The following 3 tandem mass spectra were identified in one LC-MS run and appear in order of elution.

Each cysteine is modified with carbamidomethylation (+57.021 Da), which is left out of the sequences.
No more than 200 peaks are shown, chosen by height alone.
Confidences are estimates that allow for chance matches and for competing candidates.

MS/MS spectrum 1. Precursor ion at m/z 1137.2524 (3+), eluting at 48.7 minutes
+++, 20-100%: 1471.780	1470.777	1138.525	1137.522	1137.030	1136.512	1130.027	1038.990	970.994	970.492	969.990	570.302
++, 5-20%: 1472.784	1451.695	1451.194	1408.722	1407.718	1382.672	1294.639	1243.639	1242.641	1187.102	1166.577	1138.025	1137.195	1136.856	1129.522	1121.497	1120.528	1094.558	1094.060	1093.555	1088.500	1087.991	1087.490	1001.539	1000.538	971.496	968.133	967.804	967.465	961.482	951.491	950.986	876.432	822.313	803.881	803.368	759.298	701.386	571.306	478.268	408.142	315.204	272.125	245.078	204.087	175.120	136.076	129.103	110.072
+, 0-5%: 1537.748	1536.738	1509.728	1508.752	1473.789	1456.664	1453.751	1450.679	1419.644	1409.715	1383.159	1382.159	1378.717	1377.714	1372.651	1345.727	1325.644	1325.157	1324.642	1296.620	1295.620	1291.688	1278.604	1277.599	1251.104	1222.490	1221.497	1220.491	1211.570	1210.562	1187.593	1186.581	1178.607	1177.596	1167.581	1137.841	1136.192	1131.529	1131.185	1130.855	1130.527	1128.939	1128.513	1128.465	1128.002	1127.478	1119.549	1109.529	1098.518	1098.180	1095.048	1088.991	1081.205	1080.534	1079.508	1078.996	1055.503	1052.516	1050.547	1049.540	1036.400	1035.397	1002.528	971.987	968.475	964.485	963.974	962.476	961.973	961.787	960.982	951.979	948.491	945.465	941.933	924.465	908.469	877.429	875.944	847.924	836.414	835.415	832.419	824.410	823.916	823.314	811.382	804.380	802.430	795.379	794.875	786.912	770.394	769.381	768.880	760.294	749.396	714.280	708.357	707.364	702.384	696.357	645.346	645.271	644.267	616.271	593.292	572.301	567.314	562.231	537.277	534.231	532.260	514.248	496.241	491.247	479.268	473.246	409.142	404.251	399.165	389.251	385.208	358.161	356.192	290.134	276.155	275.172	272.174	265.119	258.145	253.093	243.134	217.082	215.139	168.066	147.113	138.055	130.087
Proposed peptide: LQKEMADIVEASRTSTLELQNQLDEYKEK - confident, 99%
PTMs: none; Intensity explained: 26%; Protein match: Cingulin-like protein 1 (CGNL1, Q0VF96); Residues: 953-981; Species: Homo sapiens; Neutral mass: 3408.735 Da
Marked peaks:
y1-H2O 129.103
y1-NH3 130.087
imm Y 136.076
y1 147.113
y2-H2O 258.145
TST-H2O internal 272.125
y2 276.155
TST internal 290.134
LQN internal 356.192
LDE internal 358.161
y3 404.251
DEY internal 408.142
DEY internal M+1 409.142
y4 567.314
b10-H2O++ 570.302
y5 696.357
y12++ 768.880
y12++ M+1 769.381
b14++ 786.912
y6 811.382
y14++ 875.944
y7 924.465
y16-H2O++ 960.982
y16-NH3++ 961.482
y16++ 969.990
y16++ M+1 970.492
y16++ M+2 970.994
y16++ M+3 971.496
b19-H2O++ 1049.540
y8 1052.516
y9 1166.577
y9 M+1 1167.581
y10-NH3 1277.599
y10-NH3 M+1 1278.604
y10 1294.639
y11 1407.718
y11 M+1 1408.722
y11 M+2 1409.715
b13-H2O 1453.751
y12 1536.738
y12 M+1 1537.748

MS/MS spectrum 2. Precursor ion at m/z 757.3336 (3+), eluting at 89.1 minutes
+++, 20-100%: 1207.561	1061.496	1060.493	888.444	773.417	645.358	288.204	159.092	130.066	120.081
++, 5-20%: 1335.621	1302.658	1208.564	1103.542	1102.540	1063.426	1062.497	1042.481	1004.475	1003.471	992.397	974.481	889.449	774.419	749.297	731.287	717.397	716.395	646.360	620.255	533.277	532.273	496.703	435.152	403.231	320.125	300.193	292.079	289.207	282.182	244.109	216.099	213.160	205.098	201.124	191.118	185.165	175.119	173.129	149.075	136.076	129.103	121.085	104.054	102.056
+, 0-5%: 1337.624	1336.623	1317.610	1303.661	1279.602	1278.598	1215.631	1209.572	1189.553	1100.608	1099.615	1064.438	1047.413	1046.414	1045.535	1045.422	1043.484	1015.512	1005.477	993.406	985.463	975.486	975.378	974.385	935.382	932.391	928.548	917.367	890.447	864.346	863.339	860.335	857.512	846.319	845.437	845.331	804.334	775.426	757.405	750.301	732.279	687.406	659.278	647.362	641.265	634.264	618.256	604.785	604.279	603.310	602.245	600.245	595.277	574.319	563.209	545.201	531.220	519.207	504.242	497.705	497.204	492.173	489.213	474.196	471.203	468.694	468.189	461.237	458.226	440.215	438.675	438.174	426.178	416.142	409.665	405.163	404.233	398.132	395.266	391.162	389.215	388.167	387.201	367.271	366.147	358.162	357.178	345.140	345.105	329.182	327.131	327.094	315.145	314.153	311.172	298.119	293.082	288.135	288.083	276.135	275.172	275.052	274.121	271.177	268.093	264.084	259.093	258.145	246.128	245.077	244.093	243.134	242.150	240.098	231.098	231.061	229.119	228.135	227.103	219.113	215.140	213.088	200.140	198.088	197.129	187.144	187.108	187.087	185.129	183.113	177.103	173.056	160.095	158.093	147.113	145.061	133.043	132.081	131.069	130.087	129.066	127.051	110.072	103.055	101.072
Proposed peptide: MCINTEWGAFGDDGALEDIR - confident, 99%
PTMs: only the fixed ones; Intensity explained: 75%; Protein match: Hexokinase HKDC1 (HKDC1, Q2TB90); Residues: 255-274; Species: Homo sapiens; Neutral mass: 2268.979 Da
Marked peaks:
GA-CO internal 101.072
imm E 102.056
imm M 104.054
imm F 120.081
imm F M+1 121.085
GA internal 129.066
imm C(cam) 133.043
GD-CO internal 145.061
y1-NH3 158.093
imm W 159.092
imm W M+1 160.095
GD internal 173.056
y1 175.119
FG-CO internal 177.103
AL internal 185.129
AF-CO internal 191.118
NT-H2O internal 198.088
IN-CO internal 200.140
DI-CO internal 201.124
FG internal 205.098
TE-H2O internal 213.088
LE-CO internal 215.140
NT internal 216.099
AF internal 219.113
IN internal 228.135
DI internal 229.119
DD internal 231.061
TE internal 231.098
GAL internal 242.150
LE internal 243.134
DGA internal 244.093
WG internal 244.109
ED internal 245.077
CI-CO internal 246.128
a2 264.084
y2-NH3 271.177
CI internal 274.121
GAF internal 276.135
GDD internal 288.083
y2 288.204
y2 M+1 289.207
b2 292.079
b2 M+1 293.082
INT-H2O internal 311.172
WGA internal 315.145
FGD internal 320.125
NTE-H2O internal 327.131
INT internal 329.182
GDDG internal 345.105
NTE internal 345.140
DGAL internal 357.178
LED internal 358.162
CIN internal 388.167
AFGD internal 391.162
y3 403.231
y3 M+1 404.233
b3 405.163
FGDD internal 435.152
INTE internal 458.226
TEWG internal 474.196
CINT internal 489.213
b4 519.207
NTEW internal 531.220
y4 532.273
y4 M+1 533.277
y11-H2O++ 595.277
b5-H2O 602.245
y11++ 604.279
y11++ M+1 604.785
b5 620.255
y5 645.358
y5 M+1 646.360
y5 M+2 647.362
y6 716.395
y6 M+1 717.397
b6-H2O 731.287
b6 749.297
b6 M+1 750.301
y7 773.417
y7 M+1 774.419
y7 M+2 775.426
y8 888.444
y8 M+1 889.449
y8 M+2 890.447
b7-H2O 917.367
b7 935.382
b8-H2O 974.385
b8-NH3 975.378
y9-H2O 985.463
b8 992.397
b8 M+1 993.406
y9 1003.471
y9 M+1 1004.475
y9 M+2 1005.477
y10-H2O 1042.481
y10-H2O M+1 1043.484
b9-H2O 1045.422
b9-NH3 1046.414
b9-NH3 M+1 1047.413
y10 1060.493
y10 M+1 1061.496
y10 M+2 1062.497
b9 1063.426
b9 M+1 1064.438
y11-H2O 1189.553
y11 1207.561
y11 M+1 1208.564
y11 M+2 1209.572
y12 1278.598
y12 M+1 1279.602
y13-H2O 1317.610
y13 1335.621
y13 M+1 1336.623
y13 M+2 1337.624

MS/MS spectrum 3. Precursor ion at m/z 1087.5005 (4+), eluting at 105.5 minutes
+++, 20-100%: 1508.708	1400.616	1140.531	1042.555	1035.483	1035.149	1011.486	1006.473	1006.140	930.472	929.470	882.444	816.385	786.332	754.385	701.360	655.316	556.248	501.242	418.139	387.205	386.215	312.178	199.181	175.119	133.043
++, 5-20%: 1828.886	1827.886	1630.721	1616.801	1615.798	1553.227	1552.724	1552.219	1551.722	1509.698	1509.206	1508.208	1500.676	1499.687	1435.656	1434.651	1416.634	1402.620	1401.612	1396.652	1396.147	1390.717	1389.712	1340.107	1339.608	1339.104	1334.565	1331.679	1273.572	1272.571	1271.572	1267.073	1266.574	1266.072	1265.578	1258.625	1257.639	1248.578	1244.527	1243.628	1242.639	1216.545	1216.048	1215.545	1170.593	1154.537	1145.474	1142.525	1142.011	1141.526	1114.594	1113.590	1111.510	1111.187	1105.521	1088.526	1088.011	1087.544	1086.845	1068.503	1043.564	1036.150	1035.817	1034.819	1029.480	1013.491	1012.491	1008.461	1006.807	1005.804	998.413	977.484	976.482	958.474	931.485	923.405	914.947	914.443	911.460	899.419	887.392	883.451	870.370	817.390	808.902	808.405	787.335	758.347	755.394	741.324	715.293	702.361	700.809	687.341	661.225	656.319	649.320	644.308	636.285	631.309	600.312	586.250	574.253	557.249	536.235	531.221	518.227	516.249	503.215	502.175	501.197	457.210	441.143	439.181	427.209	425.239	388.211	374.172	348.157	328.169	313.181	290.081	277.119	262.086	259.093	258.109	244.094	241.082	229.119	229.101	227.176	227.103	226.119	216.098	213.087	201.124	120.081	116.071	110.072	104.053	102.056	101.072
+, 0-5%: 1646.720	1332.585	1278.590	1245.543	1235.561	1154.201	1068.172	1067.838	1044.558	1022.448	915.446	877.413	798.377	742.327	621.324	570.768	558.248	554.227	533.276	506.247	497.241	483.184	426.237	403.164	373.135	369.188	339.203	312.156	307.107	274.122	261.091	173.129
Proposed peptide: LLCEQNEEEVSPQLFTFHEAVSQMVEMEEQVVEDHR with an M+1 precursor - fairly confident, 90%
PTMs: only the fixed ones; Intensity explained: 47%; Protein match: Kinesin-like protein KIF2A (KIF2A, O00139); Residues: 594-629; Species: Homo sapiens; Neutral mass: 4345.973 Da (M+1 peak)
Marked peaks:
imm Q 101.072
imm E 102.056
imm M 104.053
imm H 110.072
imm F 120.081
imm C(cam) 133.043
y1 175.119
a2 199.181
b2 227.176
y2 312.178
y2 M+1 313.181
PQL internal 339.203
NEE internal 373.135
b3 387.205
b3 M+1 388.211
LCE internal 403.164
CEQ internal 418.139
SPQL internal 426.237
y3 427.209
y8-H2O++ 497.241
EQNE internal 501.197
NEEE internal 502.175
y8++ 506.247
b4 516.249
LCEQ internal 531.221
y4 556.248
y4 M+1 557.249
y9++ 570.768
y10++ 636.285
b5 644.308
y5 655.316
y5 M+1 656.319
y11++ 700.809
b6-NH3 741.324
b6-NH3 M+1 742.327
y6 754.385
y6 M+1 755.394
b6 758.347
b7-NH3 870.370
y7 882.444
y7 M+1 883.451
b7 887.392
y15++ 923.405
y25+++ 1005.804
y25+++ M+1 1006.140
y25+++ M+2 1006.473
y25+++ M+3 1006.807
y17++ 1008.461
y8 1011.486
y8 M+1 1012.491
y8 M+2 1013.491
y26+++ 1034.819
y26+++ M+1 1035.149
y26+++ M+2 1035.483
y26+++ M+3 1035.817
y27+++ 1067.838
y27+++ M+1 1068.172
y27+++ M+2 1068.503
y9 1140.531
y9 M+1 1141.526
y9 M+2 1142.525
b9 1145.474
y21++ 1265.578
y21++ M+1 1266.072
y21++ M+2 1266.574
y21++ M+3 1267.073
y10 1271.572
y10 M+1 1272.571
y10 M+2 1273.572
y22++ 1339.104
y22++ M+1 1339.608
y22++ M+2 1340.107
y11 1400.616
y11 M+1 1401.612
y11 M+2 1402.620
y12 1499.687
y25++ 1508.208
y25++ M+1 1508.708
y25++ M+2 1509.206
y25++ M+3 1509.698
y26++ 1551.722
y26++ M+1 1552.219
y26++ M+2 1552.724
y26++ M+3 1553.227
y13 1630.721

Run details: Species of origin: Homo sapiens. Conditions of this sample: material: kidney tissue; method: LC-MS/MS, Q Exactive HF. The proteins had been digested by trypsin. The fragments were produced by HCD.